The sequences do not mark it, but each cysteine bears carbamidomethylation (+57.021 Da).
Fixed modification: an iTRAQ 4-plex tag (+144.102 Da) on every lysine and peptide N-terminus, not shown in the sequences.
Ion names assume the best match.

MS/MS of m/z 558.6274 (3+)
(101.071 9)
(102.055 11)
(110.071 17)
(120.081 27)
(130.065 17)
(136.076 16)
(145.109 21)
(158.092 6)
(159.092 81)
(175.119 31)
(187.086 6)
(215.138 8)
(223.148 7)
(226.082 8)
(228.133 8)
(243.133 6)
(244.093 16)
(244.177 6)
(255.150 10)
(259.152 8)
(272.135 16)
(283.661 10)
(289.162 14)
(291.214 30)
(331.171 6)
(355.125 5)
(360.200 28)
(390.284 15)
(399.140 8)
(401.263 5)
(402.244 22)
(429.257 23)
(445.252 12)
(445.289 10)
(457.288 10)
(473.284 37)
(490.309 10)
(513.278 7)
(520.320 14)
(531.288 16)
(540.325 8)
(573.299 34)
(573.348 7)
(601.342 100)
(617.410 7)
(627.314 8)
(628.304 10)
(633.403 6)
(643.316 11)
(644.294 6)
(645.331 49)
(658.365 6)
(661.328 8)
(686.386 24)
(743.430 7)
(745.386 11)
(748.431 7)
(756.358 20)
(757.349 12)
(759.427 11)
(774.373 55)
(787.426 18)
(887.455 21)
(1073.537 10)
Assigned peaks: y1 +R 175.119, y2 +N 289.162, y3 +L 402.244, y4 +E 531.288, y5 +N 645.331, y6 +E 774.373, y7 +L 887.455, y8 +W 1073.537, b1 +N 259.152, b2 +T 360.200, b3 +I 473.284, b4 +Q 601.342, b5 +W 787.426, y1-NH3 158.092, y2-NH3 272.135, y4-H2O 513.278, y5-H2O 627.314, y5-NH3 628.304, y6-H2O 756.358, y6-NH3 757.349, a3 445.289, a4 573.348, a5 759.427, int(TI) 215.138, int(EN-H2O) 226.082, int(LN) 228.133, int(LE) 243.133, int(EN) 244.093, Imm-Q 101.071, Imm-E 102.055, Imm-W 159.092, whole tag 145.109
Proposed sequence: NTIQWLENELNR (0.99)
Modifications: only the fixed ones | Chemical formula: C70[13C]3H116N21[15N]O23 | Calculated mass: 1672.8655 Da | Backbone bonds with an ion: 11 of 11 | Protein match: Kinesin-1 heavy chain (Kif5b, Q61768) | Position in protein: 356-367 | Stretches of unproven order: none

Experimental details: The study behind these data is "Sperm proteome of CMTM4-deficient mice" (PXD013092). Taxonomy: Mus musculus. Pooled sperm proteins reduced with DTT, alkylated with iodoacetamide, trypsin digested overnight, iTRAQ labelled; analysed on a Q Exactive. Sample details: material: sperm; itraq mix: Cmtm4 knockout and wild type. Cleaved with trypsin. For these measurements the instrument was Q Exactive.